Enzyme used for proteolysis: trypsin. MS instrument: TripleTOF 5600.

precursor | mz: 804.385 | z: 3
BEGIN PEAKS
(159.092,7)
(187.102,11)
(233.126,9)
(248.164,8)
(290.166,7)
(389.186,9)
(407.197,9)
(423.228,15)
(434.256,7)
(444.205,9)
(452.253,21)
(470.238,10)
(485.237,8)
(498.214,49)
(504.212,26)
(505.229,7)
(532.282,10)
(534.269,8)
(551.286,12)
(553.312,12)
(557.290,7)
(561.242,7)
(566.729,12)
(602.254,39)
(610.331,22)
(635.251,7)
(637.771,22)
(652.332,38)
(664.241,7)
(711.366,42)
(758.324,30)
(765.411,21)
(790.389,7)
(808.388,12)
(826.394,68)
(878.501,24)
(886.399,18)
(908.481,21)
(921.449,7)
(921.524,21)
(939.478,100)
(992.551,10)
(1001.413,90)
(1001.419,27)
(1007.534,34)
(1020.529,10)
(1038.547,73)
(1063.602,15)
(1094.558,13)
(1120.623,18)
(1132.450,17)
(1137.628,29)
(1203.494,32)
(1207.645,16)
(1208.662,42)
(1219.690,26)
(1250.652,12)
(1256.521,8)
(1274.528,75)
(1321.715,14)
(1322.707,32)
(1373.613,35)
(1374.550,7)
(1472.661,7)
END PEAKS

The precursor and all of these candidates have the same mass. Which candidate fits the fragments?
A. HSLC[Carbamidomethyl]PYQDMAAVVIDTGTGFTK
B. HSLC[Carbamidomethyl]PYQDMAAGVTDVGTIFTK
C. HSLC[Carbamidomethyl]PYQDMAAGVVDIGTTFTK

HSLC[Carbamidomethyl]PYQDMAAVVIDTGTGFTK (A).

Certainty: 0.99
Marked peaks: y2 = 248.164; y4 = 452.253; y6 = 610.331; y7 = 711.366; y8 = 826.394; y9 = 939.478; y9^2 = 470.238; y10 = 1038.547; y11 = 1137.628; y12 = 1208.662; b4 = 498.214; b6 = 758.324; b7 = 886.399; b8 = 1001.413; b9 = 1132.450; b9^2 = 566.729; b10 = 1203.494; b10^2 = 602.254; b11 = 1274.528; b11^2 = 637.771; b12 = 1373.613; b13 = 1472.661; y8-H2O = 808.388; y9-H2O = 921.449; y10-H2O = 1020.529; b11-H2O = 1256.521; internal-PYQD = 504.212; internal-PYQDM = 635.251